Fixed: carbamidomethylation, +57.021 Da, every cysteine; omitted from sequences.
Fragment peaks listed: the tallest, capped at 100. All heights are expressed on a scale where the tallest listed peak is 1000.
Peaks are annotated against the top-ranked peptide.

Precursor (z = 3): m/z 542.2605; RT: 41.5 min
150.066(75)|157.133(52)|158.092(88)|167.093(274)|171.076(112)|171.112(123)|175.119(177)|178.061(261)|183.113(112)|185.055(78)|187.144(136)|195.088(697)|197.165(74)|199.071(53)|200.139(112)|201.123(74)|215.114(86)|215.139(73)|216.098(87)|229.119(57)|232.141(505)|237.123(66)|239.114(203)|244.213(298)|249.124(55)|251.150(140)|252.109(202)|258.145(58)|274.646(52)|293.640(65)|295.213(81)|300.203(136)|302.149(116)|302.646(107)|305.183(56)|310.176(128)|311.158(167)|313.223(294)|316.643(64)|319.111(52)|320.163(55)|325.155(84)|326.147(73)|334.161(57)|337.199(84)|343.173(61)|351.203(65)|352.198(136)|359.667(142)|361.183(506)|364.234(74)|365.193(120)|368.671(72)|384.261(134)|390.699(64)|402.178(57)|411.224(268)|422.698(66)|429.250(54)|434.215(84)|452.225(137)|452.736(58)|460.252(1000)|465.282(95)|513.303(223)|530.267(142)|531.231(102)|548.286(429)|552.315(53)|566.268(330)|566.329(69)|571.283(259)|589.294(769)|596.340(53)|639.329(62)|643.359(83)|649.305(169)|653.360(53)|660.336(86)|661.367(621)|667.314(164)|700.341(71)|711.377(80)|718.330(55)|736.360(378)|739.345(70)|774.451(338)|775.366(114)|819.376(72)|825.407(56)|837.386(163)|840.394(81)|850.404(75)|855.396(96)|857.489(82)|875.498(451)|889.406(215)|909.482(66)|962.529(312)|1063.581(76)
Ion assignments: [(158.092, "y1-NH3"), (175.119, "y1"), (183.113, "b2-NH3"), (200.139, "b2"), (215.114, "y2-NH3"), (232.141, "y2"), (295.213, "b3-H2O"), (313.223, "b3"), (343.173, "y3-H2O"), (361.183, "y3"), (384.261, "b4"), (460.252, "y4"), (513.303, "b5"), (571.283, "y5-H2O"), (589.294, "y5"), (596.340, "b6-CH4SO"), (660.336, "b6"), (736.360, "y6"), (775.366, "b7"), (825.407, "b8-CH4SO"), (850.404, "y7"), (889.406, "b8")]
Possible sequences:
1) KAIAEM[Oxidation]DNFEVEGR, high
Chemical formula: C68H109N19O25S | Monoisotopic mass: 1623.7563 Da | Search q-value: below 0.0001 | Taxon: Entamoeba histolytica | Neutral mass: 1623.760 Da

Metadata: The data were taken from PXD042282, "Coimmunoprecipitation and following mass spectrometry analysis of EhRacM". Derived from Entamoeba histolytica HM-1:IMSS. The sample: strain: HM-1:IMSS; material: trophozoites; genotype: HA-EhRacM overexpression; treatment: DSP crosslinking; medium: BIS medium; extract: anti-HA co-immunoprecipitation eluate. The protease here was trypsin. Mass spectrometer: Orbitrap Fusion Lumos.